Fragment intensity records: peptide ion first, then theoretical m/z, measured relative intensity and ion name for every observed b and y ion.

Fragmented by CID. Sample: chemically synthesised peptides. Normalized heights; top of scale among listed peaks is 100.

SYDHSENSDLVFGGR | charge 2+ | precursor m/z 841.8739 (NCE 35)
[289.162, 9] "y3"
[436.230, 40] "y4"
[503.188, 18] "b4"
[535.299, 19] "y5"
[590.221, 14] "b5"
[590.783, 3] "y11++"
[648.383, 55] "y6"
[659.313, 75] "y12++"
[716.826, 39] "y13++"
[719.263, 13] "b6"
[763.410, 13] "y7"
[798.358, 8] "y14++"
[833.306, 100] "b7"
[850.442, 17] "y8"
[920.338, 5] "b8"
[964.485, 42] "y9"
[1035.365, 30] "b9"
[1093.527, 48] "y10"
[1148.449, 16] "b10"
[1180.559, 93] "y11"
[1247.517, 32] "b11"
[1317.618, 6] "y12"
[1394.586, 13] "b12"
[1432.645, 4] "y13"
[1451.607, 2] "b13"
[1508.629, 2] "b14"

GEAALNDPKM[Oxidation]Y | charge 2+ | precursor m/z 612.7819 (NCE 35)
[182.081, 5] "y1"
[187.071, 6] "b2"
[258.108, 18] "b3"
[329.146, 37] "b4"
[442.230, 30] "b5"
[448.727, 5] "b9++"
[457.212, 7] "y3"
[484.231, 2] "y8++"
[519.750, 29] "y9++"
[522.245, 37] "b10++"
[554.264, 100] "y4"
[556.273, 14] "b6"
[584.271, 3] "y10++"
[669.291, 34] "y5"
[671.299, 48] "b7"
[783.334, 85] "y6"
[896.418, 75] "y7"
[967.455, 17] "y8"
[1038.492, 9] "y9"
[1043.483, 12] "b10"

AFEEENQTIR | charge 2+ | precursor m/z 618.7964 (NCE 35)
[175.119, 6] "y1"
[219.113, 28] "b2"
[288.203, 23] "y2"
[348.155, 17] "b3"
[380.701, 2] "y6++"
[389.251, 70] "y3"
[445.222, 1] "y7++"
[477.198, 21] "b4"
[509.744, 61] "y8++"
[517.309, 28] "y4"
[583.278, 22] "y9++"
[606.241, 22] "b5"
[631.352, 69] "y5"
[720.284, 11] "b6"
[760.395, 66] "y6"
[848.342, 26] "b7"
[889.437, 100] "y7"
[949.390, 15] "b8"
[1018.480, 78] "y8"
[1062.474, 23] "b9"

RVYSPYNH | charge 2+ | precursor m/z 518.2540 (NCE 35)
[156.077, 22] "y1"
[253.640, 1] "b4++"
[256.177, 1] "b2"
[270.120, 16] "y2"
[302.166, 2] "b5++"
[419.240, 10] "b3"
[433.183, 5] "y3"
[440.719, 1] "b7++"
[506.272, 26] "b4"
[530.236, 11] "y4"
[603.325, 2] "b5"
[617.268, 5] "y5"
[766.388, 44] "b6"
[780.331, 2] "y6"
[879.400, 7] "y7"
[880.431, 100] "b7"

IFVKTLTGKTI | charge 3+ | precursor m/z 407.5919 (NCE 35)
[132.102, 2] "y1"
[233.150, 33] "y2"
[260.160, 3] "y5++"
[261.160, 24] "b2"
[351.731, 3] "b6++"
[360.228, 2] "b3"
[418.266, 3] "y4"
[431.274, 4] "y8++"
[480.808, 100] "y9++"
[519.314, 7] "y5"
[545.337, 43] "b10++"
[554.342, 52] "y10++"
[589.371, 1] "b5"
[702.455, 1] "b6"
[733.445, 2] "y7"

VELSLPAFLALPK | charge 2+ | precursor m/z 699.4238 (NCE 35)
[229.118, 7] "b2"
[244.166, 4] "y2"
[342.202, 5] "b3"
[357.250, 4] "y3"
[428.287, 3] "y4"
[429.234, 7] "b4"
[541.371, 3] "y5"
[542.318, 24] "b5"
[585.368, 8] "y11++"
[688.439, 2] "y6"
[759.476, 1] "y7"
[856.529, 100] "y8"
[857.477, 47] "b8"
[969.613, 8] "y9"
[970.561, 5] "b9"
[1041.598, 2] "b10"
[1056.645, 14] "y10"
[1154.682, 3] "b11"
[1169.729, 14] "y11"

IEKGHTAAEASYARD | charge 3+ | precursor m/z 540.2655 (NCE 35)
[181.095, 2] "y3++"
[243.134, 22] "b2"
[283.158, 4] "b5++"
[290.146, 5] "y2"
[306.143, 3] "y5++"
[333.682, 8] "b6++"
[341.661, 2] "y6++"
[361.183, 41] "y3"
[369.201, 24] "b7++"
[371.229, 2] "b3"
[404.719, 32] "b8++"
[406.183, 4] "y7++"
[428.250, 5] "b4"
[441.701, 18] "y8++"
[469.241, 70] "b9++"
[477.220, 11] "y9++"
[504.759, 83] "b10++"
[524.246, 74] "y4"
[527.744, 43] "y10++"
[548.275, 6] "b11++"
[565.309, 8] "b5"
[611.278, 87] "y5"
[624.784, 15] "y12++"
[629.807, 29] "b12++"
[665.325, 8] "b13++"
[666.357, 5] "b6"
[682.315, 84] "y6"
[688.831, 100] "y13++"
[737.394, 7] "b7"
[743.376, 15] "b14++"
[753.353, 17] "y14++"
[808.431, 10] "b8"
[811.358, 40] "y7"
[882.395, 31] "y8"
[937.474, 3] "b9"
[953.432, 7] "y9"
[1008.511, 4] "b10"